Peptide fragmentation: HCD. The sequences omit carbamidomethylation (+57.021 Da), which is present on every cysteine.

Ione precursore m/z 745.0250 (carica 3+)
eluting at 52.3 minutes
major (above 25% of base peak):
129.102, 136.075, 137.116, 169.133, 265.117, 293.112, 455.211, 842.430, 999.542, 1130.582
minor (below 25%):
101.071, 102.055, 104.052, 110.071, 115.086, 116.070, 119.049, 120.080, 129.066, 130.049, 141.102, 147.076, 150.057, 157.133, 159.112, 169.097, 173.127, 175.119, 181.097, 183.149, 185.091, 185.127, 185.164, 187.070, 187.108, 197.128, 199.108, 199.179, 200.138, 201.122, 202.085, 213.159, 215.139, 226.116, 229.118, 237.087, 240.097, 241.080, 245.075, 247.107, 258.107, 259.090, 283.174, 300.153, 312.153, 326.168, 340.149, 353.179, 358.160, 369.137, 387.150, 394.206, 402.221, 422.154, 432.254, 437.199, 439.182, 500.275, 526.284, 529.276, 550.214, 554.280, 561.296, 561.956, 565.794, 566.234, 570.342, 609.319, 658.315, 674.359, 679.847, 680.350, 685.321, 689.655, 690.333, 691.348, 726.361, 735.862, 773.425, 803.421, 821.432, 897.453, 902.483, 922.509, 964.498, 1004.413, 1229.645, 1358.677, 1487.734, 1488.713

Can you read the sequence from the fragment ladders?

Neutral precursor mass: 2232.053 Da, from m/z 745.0250 at charge 3+.

y ladder from the C-terminus, baseline water + proton = 19.018:
y1 175.119: +156.101 = R
y3 432.254: +257.135 = a gap consistent with A + W, or E + K, or R + T
y4 561.296: +129.042 = E
y5 690.333: +129.037 = E
y6 803.421: +113.088 = L/I
y7 902.483: +99.062 = V
y8 999.542: +97.059 = P
y9 1130.582: +131.040 = M
y10 1229.645: +99.063 = V
y12 1487.734: +258.089 = perhaps E + E
Last y ion to MH+: 745.33 = a gap that this step does not resolve

Reading from the N-terminal end, the b series starts at a proton (1.007):
b2 293.112: +292.105 = a gap consistent with E + Y
b3 422.154: +129.042 = E
b4 550.214: +128.060 = Q
b ion 1004.413: +454.199 = a gap that this step does not resolve

From b 550.214, y 1487.734 and the neutral mass: 196.12 = a gap consistent with P + V

Together the steps give <gap 292.105>EQ<gap 196.12><gap 258.089>VMPVLEE<gap 257.135>R, with each open stretch written as its mass. L = Leu or Ile.

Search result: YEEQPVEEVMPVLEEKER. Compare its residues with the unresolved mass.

292.105 = YE (calculated 292.106)
196.12 = PV (calculated 196.121)
258.089 = EE (calculated 258.085)
257.135 = KE (calculated 257.138)
Whole peptide: calculated 2232.062 Da, measured 2232.053.

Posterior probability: 0.99
Fragment ions:
- y8, 999.542
- immonium Y, 136.075
- a2, 265.117
- b2, 293.112
- internal PV-CO, 169.133
- y9, 1130.582
- internal PVEE, 455.211
- y14^2, 842.430
- y8^2, 500.275
- internal PV, 197.128
- internal PVEEV, 554.280
- internal PVE, 326.168
- b3, 422.154
- y6, 803.421
- internal EE, 259.090
- immonium E, 102.055
- internal EQ, 258.107
- internal VEE, 358.160
- internal EQ-H2O, 240.097
- immonium M, 104.052
- y10, 1229.645
- y5, 690.333
- y15-H2O^2, 897.453
- internal EE-H2O, 241.080
- internal QP, 226.116
- immonium Q, 101.071
- y12, 1487.734
- y1, 175.119
- internal VE-CO, 201.122
- internal VE, 229.118
- b4, 550.214
- y9^2, 565.794
- y4, 561.296
- y7, 902.483
- internal PVEEVM, 685.321
- y12-NH3^2, 735.862
- internal EEQ-H2O, 369.137
- y11^2 M+1, 680.350
- y11^2, 679.847
- b8, 1004.413
- internal VL, 213.159
- internal VEE-H2O, 340.149
- y3, 432.254
- internal VL-CO, 185.164
- internal EEQ, 387.150